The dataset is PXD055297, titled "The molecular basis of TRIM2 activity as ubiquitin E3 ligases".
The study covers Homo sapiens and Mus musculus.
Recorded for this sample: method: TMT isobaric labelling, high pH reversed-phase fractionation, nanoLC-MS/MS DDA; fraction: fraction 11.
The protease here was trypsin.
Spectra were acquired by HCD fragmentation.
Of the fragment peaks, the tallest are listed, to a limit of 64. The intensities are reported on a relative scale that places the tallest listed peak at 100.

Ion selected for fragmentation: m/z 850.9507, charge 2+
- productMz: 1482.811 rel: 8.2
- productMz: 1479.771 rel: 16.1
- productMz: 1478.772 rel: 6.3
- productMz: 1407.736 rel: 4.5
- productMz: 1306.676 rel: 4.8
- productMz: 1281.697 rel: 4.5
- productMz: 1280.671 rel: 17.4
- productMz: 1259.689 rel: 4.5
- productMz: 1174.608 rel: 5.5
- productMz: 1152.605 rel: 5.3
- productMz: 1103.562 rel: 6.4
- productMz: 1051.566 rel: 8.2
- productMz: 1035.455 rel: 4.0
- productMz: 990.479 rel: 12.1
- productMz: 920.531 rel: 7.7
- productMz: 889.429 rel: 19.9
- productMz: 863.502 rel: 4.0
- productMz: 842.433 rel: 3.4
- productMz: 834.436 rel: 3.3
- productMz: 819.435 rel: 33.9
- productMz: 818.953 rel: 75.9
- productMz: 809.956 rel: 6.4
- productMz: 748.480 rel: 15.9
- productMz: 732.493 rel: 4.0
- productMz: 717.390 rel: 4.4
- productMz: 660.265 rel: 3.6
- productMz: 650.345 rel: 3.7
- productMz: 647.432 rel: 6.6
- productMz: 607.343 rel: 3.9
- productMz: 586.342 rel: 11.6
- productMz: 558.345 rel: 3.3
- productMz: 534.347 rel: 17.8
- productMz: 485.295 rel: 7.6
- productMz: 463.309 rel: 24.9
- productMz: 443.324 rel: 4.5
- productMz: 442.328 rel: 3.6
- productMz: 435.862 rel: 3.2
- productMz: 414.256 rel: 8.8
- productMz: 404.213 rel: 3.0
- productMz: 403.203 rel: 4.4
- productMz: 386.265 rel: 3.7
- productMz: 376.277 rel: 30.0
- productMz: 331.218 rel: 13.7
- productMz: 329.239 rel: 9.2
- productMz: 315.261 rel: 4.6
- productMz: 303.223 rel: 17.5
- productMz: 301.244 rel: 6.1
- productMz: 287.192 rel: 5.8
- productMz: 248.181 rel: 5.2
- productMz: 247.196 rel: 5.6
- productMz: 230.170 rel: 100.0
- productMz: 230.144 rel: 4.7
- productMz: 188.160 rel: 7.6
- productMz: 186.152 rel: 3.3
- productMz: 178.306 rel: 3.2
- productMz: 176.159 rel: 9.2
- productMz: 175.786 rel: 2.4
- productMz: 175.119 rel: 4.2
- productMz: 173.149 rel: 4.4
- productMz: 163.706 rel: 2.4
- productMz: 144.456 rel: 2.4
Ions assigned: intact tag = 230.170; a1 = 303.223; b1 = 331.218; y1 = 376.277; b2-CH4SO = 414.256; y2 = 463.309; b3-CH4SO = 485.295; y3 = 534.347; b4-CH4SO = 586.342; y4 = 647.432; b4 = 650.345; y5 = 748.480; parent-CH4SO^2 = 818.953; parent-NH3^2 = 842.433; y6 = 863.502; b7-CH4SO = 889.429; y7 = 920.531; b8-CH4SO = 990.479; y8 = 1051.566; b9-CH4SO = 1103.562; y9 = 1152.605; b10-CH4SO = 1174.608
Proposed peptide: (tmt)-TM(ox)ATMGDTLASK(tmt)
ID confidence: 99%
Modified residues: a TMT 6/10/11-plex tag on the N-terminus, oxidation on M2 and a TMT 6/10/11-plex tag on K12 | Chemical formula: C65[13C]8H127N15[15N]2O24S2 | Precursor mass error: -1.3 ppm | Explained intensity: 63% | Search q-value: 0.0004 | Order not fixed by the main ion series: M2-A3